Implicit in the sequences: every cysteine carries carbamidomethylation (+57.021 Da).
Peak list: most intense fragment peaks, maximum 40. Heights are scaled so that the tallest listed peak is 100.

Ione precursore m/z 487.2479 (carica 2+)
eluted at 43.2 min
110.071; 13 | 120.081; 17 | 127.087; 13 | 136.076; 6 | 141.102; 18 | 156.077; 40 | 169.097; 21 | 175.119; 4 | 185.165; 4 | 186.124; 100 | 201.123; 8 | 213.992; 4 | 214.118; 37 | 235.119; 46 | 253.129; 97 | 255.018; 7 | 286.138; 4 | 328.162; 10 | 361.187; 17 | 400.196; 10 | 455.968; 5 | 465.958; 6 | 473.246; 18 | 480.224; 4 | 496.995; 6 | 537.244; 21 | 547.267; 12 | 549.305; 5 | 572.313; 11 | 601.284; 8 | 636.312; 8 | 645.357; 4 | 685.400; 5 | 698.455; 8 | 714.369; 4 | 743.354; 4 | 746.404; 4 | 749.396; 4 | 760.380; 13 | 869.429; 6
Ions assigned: 156.08 y1 | 253.13 y2 | 400.20 y3 | 547.27 y4 | 760.38 y6 | 214.12 b2 | 328.16 b3 | 235.12 y2-18 | 743.35 y6-17 | 186.12 a2 | 361.19 int. NVF | 110.07 immonium H | 120.08 immonium F
Proposed peptide: NVNVFFPH (confident, 99%)
Modifications: none
Precursor error: -0.5 ppm
Intensity explained: 66%
Precursor neutral mass: 972.481 Da
Residues whose order the peaks leave open: N1-V2

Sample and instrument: Derived from Homo sapiens. Fragmentation technique: HCD.